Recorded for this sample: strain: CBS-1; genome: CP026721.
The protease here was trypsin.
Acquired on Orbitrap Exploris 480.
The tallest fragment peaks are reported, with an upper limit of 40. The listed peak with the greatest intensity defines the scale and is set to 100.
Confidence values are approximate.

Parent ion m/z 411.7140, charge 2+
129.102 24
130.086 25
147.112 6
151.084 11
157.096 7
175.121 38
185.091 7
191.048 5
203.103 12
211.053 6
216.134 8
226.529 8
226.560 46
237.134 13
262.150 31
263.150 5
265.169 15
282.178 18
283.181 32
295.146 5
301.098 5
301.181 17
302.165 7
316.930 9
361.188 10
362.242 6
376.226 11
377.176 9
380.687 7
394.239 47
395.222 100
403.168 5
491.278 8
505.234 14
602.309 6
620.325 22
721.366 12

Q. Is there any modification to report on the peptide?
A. No.

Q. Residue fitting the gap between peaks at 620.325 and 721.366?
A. Gap: 101.041 | Match: threonine (T) | Residue mass: 101.048

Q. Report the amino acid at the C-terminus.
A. It is lysine (K).

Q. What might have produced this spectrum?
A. TTEESKK 0.99

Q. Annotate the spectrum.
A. y1 147.112, y3 362.242, y4 491.278, y5 620.325, y6 721.366, y6++ 361.188, b2 203.103, y1-H2O 129.102, y1-NH3 130.086, y4-H2O++ 237.134, y5-H2O 602.309, b2-H2O 185.091

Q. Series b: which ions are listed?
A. b2.

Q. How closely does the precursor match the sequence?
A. Referenced to the computed m/z of 411.7138, the error is +0.5 ppm.

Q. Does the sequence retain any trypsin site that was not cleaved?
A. Number missed: 1, directly after K6.